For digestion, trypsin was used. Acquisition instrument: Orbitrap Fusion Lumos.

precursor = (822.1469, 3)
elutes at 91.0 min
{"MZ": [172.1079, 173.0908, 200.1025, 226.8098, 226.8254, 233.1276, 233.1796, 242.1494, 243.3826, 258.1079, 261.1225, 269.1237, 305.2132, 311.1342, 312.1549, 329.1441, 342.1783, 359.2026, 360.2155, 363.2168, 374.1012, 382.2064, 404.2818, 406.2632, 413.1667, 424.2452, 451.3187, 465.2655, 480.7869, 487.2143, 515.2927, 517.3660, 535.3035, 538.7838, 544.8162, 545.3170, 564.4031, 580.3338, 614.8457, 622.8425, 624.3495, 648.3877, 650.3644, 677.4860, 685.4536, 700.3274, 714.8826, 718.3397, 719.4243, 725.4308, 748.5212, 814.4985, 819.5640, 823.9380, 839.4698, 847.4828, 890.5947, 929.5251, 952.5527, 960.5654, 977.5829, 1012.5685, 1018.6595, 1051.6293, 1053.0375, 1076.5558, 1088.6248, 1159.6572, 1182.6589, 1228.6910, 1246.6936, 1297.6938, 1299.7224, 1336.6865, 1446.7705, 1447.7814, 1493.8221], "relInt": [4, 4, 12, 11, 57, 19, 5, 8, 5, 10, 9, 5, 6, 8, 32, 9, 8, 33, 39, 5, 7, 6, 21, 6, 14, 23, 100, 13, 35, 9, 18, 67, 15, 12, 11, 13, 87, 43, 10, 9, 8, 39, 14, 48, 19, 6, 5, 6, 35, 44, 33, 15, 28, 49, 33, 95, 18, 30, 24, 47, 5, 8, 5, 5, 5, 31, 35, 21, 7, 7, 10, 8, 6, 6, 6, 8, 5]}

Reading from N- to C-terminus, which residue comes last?
K (lysine).

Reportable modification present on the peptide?
Yes. The peptide carries the following: a TMTpro tag on the N-terminus and a TMTpro tag on K18.

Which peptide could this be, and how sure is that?
(tmtpro)-TELAQLQASAEQAAALLK(tmtpro)
Match confidence: 0.99

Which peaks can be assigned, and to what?
y_1 (451.3187) | y_2 (564.4031) | y_3 (677.4860) | y_4 (748.5212) | y_5 (819.5640) | y_6 (890.5947) | y_7 (1018.6595) | b_1 (406.2632) | b_2 (535.3035) | b_3 (648.3877) | b_4 (719.4243) | b_5 (847.4828) | b_6 (960.5654) | b_7 (1088.6248) | b_8 (1159.6572) | b_9 (1246.6936) | b_11 (1446.7705) | b_9-H2O (1228.6910) | b_10-H2O (1299.7224) | int(AQ-CO) (172.1079) | int(AQ) (200.1025) | int(QL) (242.1494) | int(EQ) (258.1079) | int(AEQ-H2O) (311.1342) | int(AEQ) (329.1441) | int(QAAA) (342.1783) | whole tag (305.2132) | b_11 iso1 (1447.7814)
Probable second peptide in the scan: (tmtpro)-VLPAEDMPYLADGTPVDM(ox)VLNPLGVPSR, charge 4, m/z 822.43; its peaks: y_3 (359.2026) | y_5 (515.2927) | b_2 (517.3660) | b_4 (685.4536) | y_7 (725.4308) | b_5 (814.4985) | y_8 (839.4698) | b_6 (929.5251) | y_9 (952.5527) | y_10 (1051.6293)